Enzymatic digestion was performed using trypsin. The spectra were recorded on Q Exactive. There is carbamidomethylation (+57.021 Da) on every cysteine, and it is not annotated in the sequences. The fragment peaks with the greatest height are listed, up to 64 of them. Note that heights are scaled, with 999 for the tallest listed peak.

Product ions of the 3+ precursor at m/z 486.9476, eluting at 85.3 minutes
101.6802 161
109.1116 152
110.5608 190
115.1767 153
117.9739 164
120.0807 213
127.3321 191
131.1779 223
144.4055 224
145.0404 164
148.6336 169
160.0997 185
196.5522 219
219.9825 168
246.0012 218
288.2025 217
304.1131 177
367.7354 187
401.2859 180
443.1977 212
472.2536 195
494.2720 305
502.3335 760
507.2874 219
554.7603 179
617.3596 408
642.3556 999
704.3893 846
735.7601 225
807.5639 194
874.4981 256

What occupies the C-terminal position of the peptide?
Arginine [R].

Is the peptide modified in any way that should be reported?
No reportable modification.

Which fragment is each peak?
{"b6": 642.3556, "y6": 704.3893, "y4": 502.3335, "y5": 617.3596, "y8": 874.4981, "y2": 288.2025, "b4": 472.2536, "y3": 401.2859, "int. SDT": 304.1131}

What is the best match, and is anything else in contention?
  ERSVLGISDTLIR	0.99

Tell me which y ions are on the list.
y2, y3, y4, y5, y6 and y8.

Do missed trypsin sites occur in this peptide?
The chain stayed uncut after R2, which makes 1.

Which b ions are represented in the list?
b4 and b6.